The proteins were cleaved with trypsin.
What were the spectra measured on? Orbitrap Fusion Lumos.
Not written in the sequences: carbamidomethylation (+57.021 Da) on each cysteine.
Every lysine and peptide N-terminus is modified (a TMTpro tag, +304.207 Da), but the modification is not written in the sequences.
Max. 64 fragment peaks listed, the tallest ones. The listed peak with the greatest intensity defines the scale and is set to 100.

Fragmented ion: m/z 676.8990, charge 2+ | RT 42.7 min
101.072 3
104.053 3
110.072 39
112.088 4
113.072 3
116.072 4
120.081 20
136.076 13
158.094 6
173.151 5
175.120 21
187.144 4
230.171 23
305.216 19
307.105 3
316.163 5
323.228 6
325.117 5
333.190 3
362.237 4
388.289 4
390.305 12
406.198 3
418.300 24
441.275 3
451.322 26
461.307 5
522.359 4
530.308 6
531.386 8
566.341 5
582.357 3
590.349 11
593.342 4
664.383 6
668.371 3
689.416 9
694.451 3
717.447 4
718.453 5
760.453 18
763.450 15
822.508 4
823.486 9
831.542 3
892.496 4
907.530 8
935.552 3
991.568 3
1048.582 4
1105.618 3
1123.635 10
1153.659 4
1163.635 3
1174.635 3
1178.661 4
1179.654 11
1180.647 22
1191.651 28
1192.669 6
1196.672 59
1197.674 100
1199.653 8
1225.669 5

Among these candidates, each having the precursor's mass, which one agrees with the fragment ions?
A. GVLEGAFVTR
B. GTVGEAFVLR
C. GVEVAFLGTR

(C)

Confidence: secure
Fragment annotation: y1 at 175.120 | y3 at 333.190 | y5 at 593.342 | y6 at 664.383 | y7 at 763.450 | y8 at 892.496 | y9 at 991.568 | b1 at 362.237 | b2 at 461.307 | b3 at 590.349 | b4 at 689.416 | b5 at 760.453 | b6 at 907.530 | b9 at 1178.661 | y1-NH3 at 158.094 | y3-NH3 at 316.163 | imm(R-NH3) at 112.088 | imm(F) at 120.081 | cleaved tag at 305.216